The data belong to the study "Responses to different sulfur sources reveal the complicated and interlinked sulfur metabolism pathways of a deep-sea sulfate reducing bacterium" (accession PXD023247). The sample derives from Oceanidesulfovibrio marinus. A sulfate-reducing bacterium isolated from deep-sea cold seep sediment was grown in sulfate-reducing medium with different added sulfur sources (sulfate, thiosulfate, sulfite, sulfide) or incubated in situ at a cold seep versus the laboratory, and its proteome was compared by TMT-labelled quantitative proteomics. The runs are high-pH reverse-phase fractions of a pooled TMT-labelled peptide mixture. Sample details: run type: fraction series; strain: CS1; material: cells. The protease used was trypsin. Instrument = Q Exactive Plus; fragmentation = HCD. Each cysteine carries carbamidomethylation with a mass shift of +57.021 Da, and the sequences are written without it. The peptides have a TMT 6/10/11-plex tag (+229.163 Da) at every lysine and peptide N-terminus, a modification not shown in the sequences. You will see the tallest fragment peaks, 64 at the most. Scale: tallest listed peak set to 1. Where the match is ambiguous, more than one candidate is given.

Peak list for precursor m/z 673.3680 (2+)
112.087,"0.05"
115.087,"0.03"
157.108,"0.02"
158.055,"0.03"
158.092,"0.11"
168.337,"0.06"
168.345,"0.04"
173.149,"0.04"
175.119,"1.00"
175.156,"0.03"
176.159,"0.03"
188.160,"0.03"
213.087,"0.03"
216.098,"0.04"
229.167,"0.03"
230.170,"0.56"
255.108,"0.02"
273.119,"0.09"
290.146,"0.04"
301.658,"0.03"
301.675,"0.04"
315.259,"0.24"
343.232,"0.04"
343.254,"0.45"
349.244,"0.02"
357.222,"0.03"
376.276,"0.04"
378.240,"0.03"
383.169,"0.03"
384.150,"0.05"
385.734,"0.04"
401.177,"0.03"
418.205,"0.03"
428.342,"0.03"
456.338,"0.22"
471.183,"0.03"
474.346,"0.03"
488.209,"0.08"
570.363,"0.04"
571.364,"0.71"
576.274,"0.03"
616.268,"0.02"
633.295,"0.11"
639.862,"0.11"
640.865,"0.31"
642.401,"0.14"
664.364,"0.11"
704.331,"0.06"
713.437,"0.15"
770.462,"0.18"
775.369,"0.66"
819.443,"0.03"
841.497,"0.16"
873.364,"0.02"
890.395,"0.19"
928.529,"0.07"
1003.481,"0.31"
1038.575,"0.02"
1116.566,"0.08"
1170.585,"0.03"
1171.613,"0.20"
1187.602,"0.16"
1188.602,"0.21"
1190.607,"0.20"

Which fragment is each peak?
- imm(R-NH3), 112.09
- y1-H2O, 157.11
- y1-NH3, 158.09
- y1, 175.12
- SQ internal, 216.10
- cleaved tag, 230.17
- y2-NH3, 273.12
- y2, 290.15
- a1, 315.26
- b1, 343.25
- y3-NH3, 401.18
- y3, 418.21
- a2, 428.34
- b2, 456.34
- y4-NH3, 488.21
- b3, 571.36
- y5, 576.27
- y6-NH3, 616.27
- y6, 633.30
- b4, 642.40
- prec-H2O++, 664.36
- y7, 704.33
- b5, 713.44
- b6, 770.46
- y8, 775.37
- b7, 841.50
- y9-NH3, 873.36
- y9, 890.40
- b8, 928.53
- y10, 1003.48
- b9-H2O, 1038.58
- b10, 1171.61

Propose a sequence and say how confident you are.
LLDAAGASQDR, 0.99

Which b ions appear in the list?
b1, b2, b3, b4, b5, b6, b7, b8 and b10.

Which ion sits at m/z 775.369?
That's y8 at m/z 775.369, in other words the last 8 residues (AAGASQDR), charge 1+.

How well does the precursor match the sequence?
From the calculated m/z, 673.3673, an error of +1.1 ppm follows.

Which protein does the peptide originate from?
Glycosyltransferase family 4 protein (E8L03_05550, A0ABX6NCW8), residues 248 to 258; the same sequence is also encoded elsewhere (other genes: 1).